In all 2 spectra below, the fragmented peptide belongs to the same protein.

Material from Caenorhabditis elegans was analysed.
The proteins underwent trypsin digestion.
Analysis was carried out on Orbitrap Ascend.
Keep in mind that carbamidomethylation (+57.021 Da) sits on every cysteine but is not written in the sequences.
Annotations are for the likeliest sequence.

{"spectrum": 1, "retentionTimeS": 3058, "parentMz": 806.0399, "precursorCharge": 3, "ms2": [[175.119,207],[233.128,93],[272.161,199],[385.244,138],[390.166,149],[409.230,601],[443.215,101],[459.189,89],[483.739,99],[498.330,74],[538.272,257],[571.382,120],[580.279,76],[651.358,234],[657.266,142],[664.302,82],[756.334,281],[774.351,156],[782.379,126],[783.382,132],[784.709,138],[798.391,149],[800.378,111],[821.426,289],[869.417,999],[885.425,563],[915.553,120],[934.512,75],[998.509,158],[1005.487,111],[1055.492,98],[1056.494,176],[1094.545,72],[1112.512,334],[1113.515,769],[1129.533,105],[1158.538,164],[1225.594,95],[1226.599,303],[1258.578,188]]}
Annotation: 175.119 -> y1 | 390.166 -> int PYE | 409.230 -> y3 | 443.215 -> y7^2+ | 483.739 -> b9^2+ | 538.272 -> y4 | 651.358 -> y5 | 657.266 -> b6 | 756.334 -> b7 | 774.351 -> y12^2+ | 784.709 -> prec-64^3+ | 798.391 -> y6 | 821.426 -> y7-64 | 869.417 -> b8 | 885.425 -> y7 | 934.512 -> y8-64 | 998.509 -> y8 | 1094.545 -> y9-64 | 1129.533 -> b10 | 1158.538 -> y9 | 1258.578 -> b11
Putative peptide: M[Oxidation]TDGHVVLPYECISM[Oxidation]IEPHR (high)

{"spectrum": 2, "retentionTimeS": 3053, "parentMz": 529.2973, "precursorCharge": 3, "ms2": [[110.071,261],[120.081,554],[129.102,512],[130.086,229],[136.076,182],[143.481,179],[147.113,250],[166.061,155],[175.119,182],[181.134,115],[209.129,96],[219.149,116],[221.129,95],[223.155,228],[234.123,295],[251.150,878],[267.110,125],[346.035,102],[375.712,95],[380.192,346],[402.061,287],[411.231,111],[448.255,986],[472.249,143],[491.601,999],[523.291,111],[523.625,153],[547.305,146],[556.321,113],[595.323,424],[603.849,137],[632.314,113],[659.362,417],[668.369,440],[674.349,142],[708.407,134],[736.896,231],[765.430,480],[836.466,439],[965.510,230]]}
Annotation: 110.071 -> H immonium | 120.081 -> F immonium | 129.102 -> y1-18 | 130.086 -> y1-17 | 147.113 -> y1 | 223.155 -> a2 | 251.150 -> b2 | 267.110 -> int HE | 375.712 -> b6^2+ | 380.192 -> b3 | 411.231 -> b7^2+ | 448.255 -> y4 | 491.601 -> y13^3+ | 523.291 -> prec-18^3+ | 523.625 -> prec-17^3+ | 547.305 -> y10^2+ | 595.323 -> y5 | 603.849 -> y11^2+ | 659.362 -> y12-18^2+ | 668.369 -> y12^2+ | 708.407 -> y6 | 736.896 -> y13^2+ | 765.430 -> y7 | 836.466 -> y8 | 965.510 -> y9
Putative peptide: LHELKEAGLFPGFK (high)

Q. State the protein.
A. Chromosome condensation protein dpy-27 (dpy-27, P48996).

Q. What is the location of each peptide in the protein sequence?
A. LHELKEAGLFPGFK (611-624), MTDGHVVLPYECISMIEPHR (1083-1102).

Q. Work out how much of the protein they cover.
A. Coverage by residue: 34 of 1469 (2%).